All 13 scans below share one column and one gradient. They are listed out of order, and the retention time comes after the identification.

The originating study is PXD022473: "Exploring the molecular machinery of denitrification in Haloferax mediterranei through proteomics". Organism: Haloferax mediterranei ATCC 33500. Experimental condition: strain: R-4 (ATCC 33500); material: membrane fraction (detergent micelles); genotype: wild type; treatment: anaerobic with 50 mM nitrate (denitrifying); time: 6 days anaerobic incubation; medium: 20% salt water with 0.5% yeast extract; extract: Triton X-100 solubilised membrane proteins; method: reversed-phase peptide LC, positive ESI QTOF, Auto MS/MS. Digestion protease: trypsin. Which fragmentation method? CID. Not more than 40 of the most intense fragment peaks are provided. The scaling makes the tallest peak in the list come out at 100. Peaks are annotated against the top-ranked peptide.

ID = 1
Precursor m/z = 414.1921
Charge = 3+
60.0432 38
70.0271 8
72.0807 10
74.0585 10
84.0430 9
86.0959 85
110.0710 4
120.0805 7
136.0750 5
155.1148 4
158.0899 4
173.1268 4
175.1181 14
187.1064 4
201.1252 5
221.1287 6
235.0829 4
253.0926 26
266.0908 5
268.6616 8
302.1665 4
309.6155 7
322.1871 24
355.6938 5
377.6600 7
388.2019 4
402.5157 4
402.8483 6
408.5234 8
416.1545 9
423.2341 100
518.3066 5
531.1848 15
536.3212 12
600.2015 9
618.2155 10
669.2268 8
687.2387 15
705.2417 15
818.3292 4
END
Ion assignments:
60.0432  Imm-S
74.0585  Imm-T
86.0959  Imm-L/I
110.0710  Imm-H
120.0805  Imm-F
136.0750  Imm-Y
158.0899  y(1)-17
175.1181  y(1)
235.0829  b(2)-18
253.0926  b(2)
266.0908  b(4)^2
268.6616  y(4)^2
309.6155  b(5)^2
322.1871  y(2)
355.6938  y(6)^2
416.1545  b(3)
423.2341  y(3)
518.3066  y(4)-18
531.1848  b(4)
536.3212  y(4)
600.2015  b(5)-18
618.2155  b(5)
687.2387  b(6)-18
705.2417  b(6)
818.3292  b(7)
Shortlist:
  DHYDSSLTFR, very strong
Retention time: 39.8 min

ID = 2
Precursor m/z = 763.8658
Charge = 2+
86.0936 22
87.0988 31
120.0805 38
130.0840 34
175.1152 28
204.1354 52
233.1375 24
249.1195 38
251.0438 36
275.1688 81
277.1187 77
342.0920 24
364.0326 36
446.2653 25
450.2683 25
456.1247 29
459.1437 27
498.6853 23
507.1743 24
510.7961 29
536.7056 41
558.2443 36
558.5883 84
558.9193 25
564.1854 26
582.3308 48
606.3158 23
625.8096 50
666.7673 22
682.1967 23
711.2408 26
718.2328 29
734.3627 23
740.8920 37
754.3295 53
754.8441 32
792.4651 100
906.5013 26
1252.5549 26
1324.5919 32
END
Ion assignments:
86.0936  Imm-L/I
120.0805  Imm-F
130.0840  y(1)-17
204.1354  y(2)
249.1195  a(2)
275.1688  y(3)
277.1187  b(2)
507.1743  b(4)
564.1854  b(5)
582.3308  y(6)
625.8096  y(13)^2
718.2328  b(7)-17
754.8441  parent-18^2
792.4651  y(8)
906.5013  y(9)
1252.5549  b(12)
Shortlist:
  FEDDGGNPIHAVAGK, very strong
Retention time: 41.6 min

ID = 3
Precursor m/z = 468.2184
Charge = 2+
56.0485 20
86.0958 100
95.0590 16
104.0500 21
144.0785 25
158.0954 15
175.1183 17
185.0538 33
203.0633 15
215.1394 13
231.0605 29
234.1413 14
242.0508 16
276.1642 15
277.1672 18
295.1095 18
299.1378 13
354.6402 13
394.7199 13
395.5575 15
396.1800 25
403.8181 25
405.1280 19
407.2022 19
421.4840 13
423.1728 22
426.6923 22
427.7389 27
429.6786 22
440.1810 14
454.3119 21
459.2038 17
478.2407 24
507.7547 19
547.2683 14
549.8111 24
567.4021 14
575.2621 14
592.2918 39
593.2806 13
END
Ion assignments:
86.0958  Imm-L/I
104.0500  Imm-M
158.0954  y(1)-17
175.1183  y(1)
203.0633  a(2)
231.0605  b(2)
276.1642  y(2)
407.2022  y(3)
440.1810  b(4)-18
459.2038  parent-18^2
478.2407  y(4)
575.2621  y(5)-17
592.2918  y(5)
Shortlist:
  DDLNAMTR, very strong
Retention time: 25.7 min

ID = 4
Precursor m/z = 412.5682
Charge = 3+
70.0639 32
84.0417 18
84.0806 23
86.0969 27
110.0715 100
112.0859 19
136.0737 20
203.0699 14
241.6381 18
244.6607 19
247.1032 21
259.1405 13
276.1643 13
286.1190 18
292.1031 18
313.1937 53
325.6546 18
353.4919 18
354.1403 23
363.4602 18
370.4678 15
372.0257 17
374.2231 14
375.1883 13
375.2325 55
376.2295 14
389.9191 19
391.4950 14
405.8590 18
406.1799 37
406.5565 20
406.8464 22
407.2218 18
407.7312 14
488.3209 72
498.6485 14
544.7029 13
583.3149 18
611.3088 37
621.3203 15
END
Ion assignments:
70.0639  Imm-P
86.0969  Imm-L/I
110.0715  Imm-H
112.0859  Imm-R-17
241.6381  b(4)^2
244.6607  y(4)^2
259.1405  y(2)-17
276.1643  y(2)
313.1937  y(5)^2
374.2231  y(9)^3
375.2325  y(3)
406.5565  parent-18^3
488.3209  y(4)
583.3149  a(5)
611.3088  b(5)
Shortlist:
  DRIPEHLVTR, very strong
Retention time: 31.6 min

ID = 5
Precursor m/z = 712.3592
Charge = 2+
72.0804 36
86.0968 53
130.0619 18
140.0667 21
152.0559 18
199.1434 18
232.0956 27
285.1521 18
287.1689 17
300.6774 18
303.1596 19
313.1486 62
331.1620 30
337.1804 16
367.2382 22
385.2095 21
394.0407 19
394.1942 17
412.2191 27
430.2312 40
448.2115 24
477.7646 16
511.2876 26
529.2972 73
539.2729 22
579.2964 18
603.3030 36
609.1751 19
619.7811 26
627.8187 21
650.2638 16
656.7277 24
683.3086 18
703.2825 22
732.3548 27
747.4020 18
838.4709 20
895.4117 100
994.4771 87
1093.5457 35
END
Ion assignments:
72.0804  Imm-V
199.1434  int VV
232.0956  b(3)
313.1486  b(4)-18
331.1620  b(4)
412.2191  b(5)-18
430.2312  b(5)
448.2115  y(7)^2
511.2876  b(6)-18
529.2972  b(6)
603.3030  y(5)
732.3548  y(6)
895.4117  y(7)
994.4771  y(8)
1093.5457  y(9)
Shortlist:
  SGSVVVYEVEEAR, very strong
Retention time: 52.4 min

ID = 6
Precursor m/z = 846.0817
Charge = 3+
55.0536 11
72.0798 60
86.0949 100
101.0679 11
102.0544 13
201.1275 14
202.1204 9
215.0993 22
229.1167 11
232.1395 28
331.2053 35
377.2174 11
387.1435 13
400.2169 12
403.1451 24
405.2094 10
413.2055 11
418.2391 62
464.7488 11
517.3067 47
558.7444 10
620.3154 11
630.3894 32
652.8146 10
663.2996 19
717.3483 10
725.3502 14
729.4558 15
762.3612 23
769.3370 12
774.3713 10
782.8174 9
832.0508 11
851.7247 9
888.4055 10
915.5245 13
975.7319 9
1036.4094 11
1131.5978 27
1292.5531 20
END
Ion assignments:
72.0798  Imm-V
86.0949  Imm-L/I
102.0544  Imm-E
215.0993  int DV
229.1167  int EV
232.1395  y(2)
331.2053  y(3)
377.2174  a(4)
403.1451  int SEAD
405.2094  b(4)
418.2391  y(4)
517.3067  y(5)
630.3894  y(6)
663.2996  b(6)
729.4558  y(7)
762.3612  b(7)
888.4055  b(9)-18
915.5245  y(9)
1131.5978  y(11)
1292.5531  b(13)
Shortlist:
  VTGFEEVGSGDVDISEADVLVSVGR, very strong
Retention time: 91.9 min

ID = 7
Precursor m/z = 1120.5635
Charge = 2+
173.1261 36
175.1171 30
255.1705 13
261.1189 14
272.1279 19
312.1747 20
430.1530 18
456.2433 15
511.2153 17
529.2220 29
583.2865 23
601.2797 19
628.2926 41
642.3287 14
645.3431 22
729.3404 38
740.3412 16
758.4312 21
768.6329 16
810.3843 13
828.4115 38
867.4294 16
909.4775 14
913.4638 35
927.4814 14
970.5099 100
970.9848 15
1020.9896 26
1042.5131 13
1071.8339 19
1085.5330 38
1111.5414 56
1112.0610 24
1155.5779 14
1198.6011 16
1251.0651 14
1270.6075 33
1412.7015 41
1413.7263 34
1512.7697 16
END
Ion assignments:
173.1261  a(2)
175.1171  y(1)
312.1747  y(2)
430.1530  int DGEQ
456.2433  int EQVV
601.2797  b(6)
645.3431  y(5)
729.3404  b(7)
758.4312  y(6)
810.3843  b(8)-18
828.4115  b(8)
909.4775  b(9)-18
913.4638  y(16)^2
927.4814  b(9)
970.5099  y(8)
970.9848  y(17)^2
1042.5131  b(10)
1085.5330  y(9)
1111.5414  parent-18^2
1112.0610  parent-17^2
1155.5779  b(11)
1198.6011  y(10)
1270.6075  b(12)
1412.7015  y(12)
Shortlist:
  TVVDGEQVVDLDPDIGYLHR, very strong
Retention time: 78.7 min

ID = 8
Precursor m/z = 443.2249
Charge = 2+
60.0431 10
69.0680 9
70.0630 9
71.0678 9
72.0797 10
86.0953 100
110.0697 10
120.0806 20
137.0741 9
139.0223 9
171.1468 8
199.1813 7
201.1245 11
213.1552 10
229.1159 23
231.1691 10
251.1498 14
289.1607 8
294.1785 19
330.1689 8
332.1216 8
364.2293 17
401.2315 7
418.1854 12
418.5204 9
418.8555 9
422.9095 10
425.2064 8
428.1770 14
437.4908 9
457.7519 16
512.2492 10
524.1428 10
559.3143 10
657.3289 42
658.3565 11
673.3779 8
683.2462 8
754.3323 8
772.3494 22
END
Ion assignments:
86.0953  Imm-L/I
120.0806  Imm-F
201.1245  a(2)
229.1159  b(2)
294.1785  y(2)
330.1689  b(3)
657.3289  y(5)
754.3323  y(6)-18
772.3494  y(6)
Shortlist:
  IDTDFFK, strong
Retention time: 58.3 min

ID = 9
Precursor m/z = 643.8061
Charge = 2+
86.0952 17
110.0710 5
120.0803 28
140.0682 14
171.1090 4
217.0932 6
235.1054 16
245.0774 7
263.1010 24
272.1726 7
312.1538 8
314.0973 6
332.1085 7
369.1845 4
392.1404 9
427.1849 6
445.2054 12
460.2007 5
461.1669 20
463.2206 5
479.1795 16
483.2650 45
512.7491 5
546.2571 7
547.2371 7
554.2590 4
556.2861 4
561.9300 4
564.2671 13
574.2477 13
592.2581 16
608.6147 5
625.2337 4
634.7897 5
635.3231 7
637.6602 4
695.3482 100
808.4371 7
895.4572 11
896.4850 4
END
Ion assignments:
86.0952  Imm-L/I
120.0803  Imm-F
235.1054  a(2)
245.0774  int DE
263.1010  b(2)
272.1726  y(2)
314.0973  int DES-18
332.1085  int DES
369.1845  y(3)-17
392.1404  b(3)
461.1669  b(4)-18
479.1795  b(4)
483.2650  y(4)
512.7491  y(9)^2
564.2671  a(5)
574.2477  b(5)-18
592.2581  b(5)
634.7897  parent-18^2
695.3482  y(6)
808.4371  y(7)
895.4572  y(8)
Shortlist:
  FDESLPDPNPR, very strong
Retention time: 46.8 min

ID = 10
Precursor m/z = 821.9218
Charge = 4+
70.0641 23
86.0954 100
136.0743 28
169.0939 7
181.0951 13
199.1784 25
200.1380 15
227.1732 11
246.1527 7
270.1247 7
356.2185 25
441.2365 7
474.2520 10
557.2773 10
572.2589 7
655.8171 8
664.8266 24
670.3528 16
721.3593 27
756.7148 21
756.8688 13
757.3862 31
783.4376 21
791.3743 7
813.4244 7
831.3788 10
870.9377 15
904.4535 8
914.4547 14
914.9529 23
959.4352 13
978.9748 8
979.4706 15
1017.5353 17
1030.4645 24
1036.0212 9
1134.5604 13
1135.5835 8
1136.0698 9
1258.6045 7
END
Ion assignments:
70.0641  Imm-P
86.0954  Imm-L/I
136.0743  Imm-Y
199.1784  a(2)
227.1732  b(2)
246.1527  y(2)
356.2185  b(3)
441.2365  int PTLE
655.8171  y(12)-18^2
664.8266  y(12)^2
670.3528  b(5)
721.3593  y(13)^2
756.7148  y(21)^3
756.8688  y(14)^2
783.4376  b(6)
813.4244  y(15)^2
831.3788  y(7)
870.9377  y(16)^2
914.4547  y(17)^2
914.9529  y(17)^2+i
959.4352  y(8)
978.9748  y(18)^2
979.4706  y(18)^2+i
1017.5353  b(8)
1030.4645  y(9)
1134.5604  y(21)^2
Shortlist:
  LIEWQIYAPTLESDLALANIAQDEFGHAR, very strong
Retention time: 122.1 min

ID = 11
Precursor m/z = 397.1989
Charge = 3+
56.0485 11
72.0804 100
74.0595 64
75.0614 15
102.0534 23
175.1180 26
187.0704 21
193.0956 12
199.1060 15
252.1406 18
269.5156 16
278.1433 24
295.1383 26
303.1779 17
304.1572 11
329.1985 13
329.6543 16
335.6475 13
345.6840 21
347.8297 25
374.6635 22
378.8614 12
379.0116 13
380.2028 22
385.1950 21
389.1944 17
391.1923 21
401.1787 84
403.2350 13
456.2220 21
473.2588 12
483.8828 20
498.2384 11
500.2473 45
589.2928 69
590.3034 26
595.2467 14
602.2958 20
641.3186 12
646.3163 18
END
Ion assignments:
72.0804  Imm-V
74.0595  Imm-T
175.1180  y(1)
304.1572  y(2)
391.1923  parent-18^3
401.1787  b(3)
403.2350  y(3)
500.2473  b(4)
589.2928  y(5)
Shortlist:
  REDVTGEVER, very strong
Retention time: 17.7 min

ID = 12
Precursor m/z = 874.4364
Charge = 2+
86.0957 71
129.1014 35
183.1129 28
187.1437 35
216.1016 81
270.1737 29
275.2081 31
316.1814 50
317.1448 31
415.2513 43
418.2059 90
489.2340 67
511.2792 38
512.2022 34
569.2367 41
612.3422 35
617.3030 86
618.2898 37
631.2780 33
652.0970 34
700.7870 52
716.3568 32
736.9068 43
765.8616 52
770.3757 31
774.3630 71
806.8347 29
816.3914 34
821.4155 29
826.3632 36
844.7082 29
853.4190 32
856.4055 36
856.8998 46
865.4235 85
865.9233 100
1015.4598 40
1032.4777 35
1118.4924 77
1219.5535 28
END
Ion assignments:
86.0957  Imm-L/I
183.1129  b(2)-18
317.1448  int TNT
415.2513  b(4)
418.2059  y(4)
489.2340  y(5)
511.2792  b(5)-18
612.3422  b(6)-18
617.3030  y(6)
716.3568  y(7)
765.8616  y(15)-17^2
770.3757  y(8)-17
774.3630  y(15)^2
816.3914  y(16)-17^2
865.4235  parent-18^2
865.9233  parent-17^2
1015.4598  b(10)-17
1032.4777  b(10)
1118.4924  y(11)
1219.5535  y(12)
Shortlist:
  VTLTNTSDEAVQAGEGR, strong
Retention time: 39.1 min

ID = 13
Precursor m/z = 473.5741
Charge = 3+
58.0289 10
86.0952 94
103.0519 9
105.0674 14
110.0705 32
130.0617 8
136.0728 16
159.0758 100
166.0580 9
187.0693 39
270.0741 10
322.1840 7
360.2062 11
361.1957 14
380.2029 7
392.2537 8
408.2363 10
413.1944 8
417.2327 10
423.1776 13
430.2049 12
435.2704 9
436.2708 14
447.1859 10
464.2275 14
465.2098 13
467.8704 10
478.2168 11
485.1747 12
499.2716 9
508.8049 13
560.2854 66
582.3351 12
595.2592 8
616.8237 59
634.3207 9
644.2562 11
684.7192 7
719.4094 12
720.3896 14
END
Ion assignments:
86.0952  Imm-L/I
110.0705  Imm-H
159.0758  a(2)
187.0693  b(2)
322.1840  y(2)
360.2062  y(5)^2
408.2363  y(6)-17^2
435.2704  y(3)
560.2854  y(9)^2
582.3351  y(4)
616.8237  y(10)^2
719.4094  y(5)
Shortlist:
  DALGDDIHFIFR, very strong
Retention time: 87.6 min